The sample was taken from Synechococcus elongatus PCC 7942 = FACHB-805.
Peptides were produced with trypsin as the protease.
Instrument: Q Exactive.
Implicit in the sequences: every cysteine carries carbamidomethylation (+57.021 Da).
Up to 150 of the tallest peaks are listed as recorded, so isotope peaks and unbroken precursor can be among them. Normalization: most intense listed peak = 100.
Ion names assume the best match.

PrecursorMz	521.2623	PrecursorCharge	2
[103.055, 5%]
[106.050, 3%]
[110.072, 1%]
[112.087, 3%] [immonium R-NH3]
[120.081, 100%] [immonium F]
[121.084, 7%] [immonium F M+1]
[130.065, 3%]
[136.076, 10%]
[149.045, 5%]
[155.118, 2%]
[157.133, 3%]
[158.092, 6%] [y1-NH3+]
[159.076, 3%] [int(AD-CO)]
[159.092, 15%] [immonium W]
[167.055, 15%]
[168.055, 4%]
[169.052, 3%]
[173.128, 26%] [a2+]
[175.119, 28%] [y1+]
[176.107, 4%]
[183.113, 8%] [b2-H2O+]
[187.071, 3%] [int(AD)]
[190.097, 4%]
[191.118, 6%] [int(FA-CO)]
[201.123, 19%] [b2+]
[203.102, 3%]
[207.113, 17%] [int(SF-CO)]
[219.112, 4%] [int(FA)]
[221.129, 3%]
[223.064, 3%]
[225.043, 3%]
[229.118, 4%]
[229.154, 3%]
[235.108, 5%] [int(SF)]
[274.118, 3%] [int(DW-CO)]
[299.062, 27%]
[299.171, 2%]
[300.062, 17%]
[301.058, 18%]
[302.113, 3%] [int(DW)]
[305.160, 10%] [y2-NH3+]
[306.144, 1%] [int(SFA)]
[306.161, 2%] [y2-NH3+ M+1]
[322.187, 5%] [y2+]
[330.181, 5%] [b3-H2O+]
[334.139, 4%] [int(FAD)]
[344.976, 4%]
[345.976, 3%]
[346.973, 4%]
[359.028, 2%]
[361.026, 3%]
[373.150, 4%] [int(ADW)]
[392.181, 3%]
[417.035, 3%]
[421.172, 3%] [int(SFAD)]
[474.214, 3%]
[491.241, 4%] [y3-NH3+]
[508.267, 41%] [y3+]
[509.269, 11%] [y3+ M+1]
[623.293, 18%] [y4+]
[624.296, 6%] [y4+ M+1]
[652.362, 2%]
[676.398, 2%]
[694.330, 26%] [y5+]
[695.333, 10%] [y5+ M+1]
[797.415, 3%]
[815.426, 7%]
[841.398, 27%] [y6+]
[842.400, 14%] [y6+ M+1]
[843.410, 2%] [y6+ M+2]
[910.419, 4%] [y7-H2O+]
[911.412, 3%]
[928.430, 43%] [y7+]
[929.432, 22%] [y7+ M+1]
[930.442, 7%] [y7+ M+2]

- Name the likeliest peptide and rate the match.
  ISFADWFR
Estimated confidence: 99%

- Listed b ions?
  b2.

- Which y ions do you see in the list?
  y1, y2, y3, y4, y5, y6 and y7.

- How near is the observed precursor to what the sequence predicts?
  By calculation the m/z is 521.2613, which means an error of +2.0 ppm.

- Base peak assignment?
  m/z 120.081 is assigned as immonium F, that is, the immonium ion of phenylalanine.